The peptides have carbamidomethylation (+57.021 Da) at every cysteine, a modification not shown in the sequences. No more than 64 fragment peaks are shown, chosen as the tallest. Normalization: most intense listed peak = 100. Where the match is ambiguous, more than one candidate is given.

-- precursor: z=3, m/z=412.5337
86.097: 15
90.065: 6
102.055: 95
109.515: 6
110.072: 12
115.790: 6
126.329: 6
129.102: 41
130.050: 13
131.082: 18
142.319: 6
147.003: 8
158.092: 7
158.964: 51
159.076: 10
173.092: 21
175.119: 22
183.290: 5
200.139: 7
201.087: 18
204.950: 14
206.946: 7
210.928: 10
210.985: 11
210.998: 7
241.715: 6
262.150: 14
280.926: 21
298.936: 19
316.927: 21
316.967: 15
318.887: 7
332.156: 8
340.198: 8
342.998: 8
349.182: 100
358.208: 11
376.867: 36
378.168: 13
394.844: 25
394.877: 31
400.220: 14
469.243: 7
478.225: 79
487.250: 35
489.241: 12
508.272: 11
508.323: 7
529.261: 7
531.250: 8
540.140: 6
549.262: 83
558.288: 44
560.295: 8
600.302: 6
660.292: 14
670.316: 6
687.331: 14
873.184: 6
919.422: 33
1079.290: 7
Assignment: SAKAEAEAESSR
ID confidence: confident, 99%
Calculated mass: 1234.5790 Da; Mass error: +0.3 ppm; Bonds covered: 9 of 11; Protein's organism: Candidatus Nitrosocaldus; Measured neutral mass: 1234.579 Da; Order taken from the database: S1-A2, K3-A4
Ions assigned:
* 102.055 = imm(E)
* 131.082 = a2
* 158.092 = y1-NH3
* 159.076 = b2
* 173.092 = int. AE-CO
* 175.119 = y1
* 200.139 = int. AK
* 201.087 = int. AE
* 262.150 = y2
* 332.156 = y3-NH3
* 340.198 = b4-H2O
* 349.182 = y3
* 358.208 = b4
* 400.220 = int. AKAE
* 469.243 = b5-H2O
* 478.225 = y4
* 487.250 = b5
* 549.262 = y5
* 558.288 = b6
* 660.292 = y6-H2O
* 687.331 = b7

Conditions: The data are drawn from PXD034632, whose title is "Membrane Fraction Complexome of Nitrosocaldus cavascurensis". The sample derives from Candidatus Nitrosocaldus cavascurensis. Sample details: material: cell membrane fraction; medium: freshwater medium with 1 mM ammonium chloride and 1 mM pyruvate; setting: bioreactor batch culture at 68 °C, pH 7.0; extract: n-dodecyl-beta-D-maltoside solubilized membrane proteins, blue-native PAGE gel bands. Proteins were cut into peptides with trypsin. Spectra from Q Exactive HF. These are deconvoluted peaks, so an ion of higher charge, the precursor included, can appear at its 1+ m/z.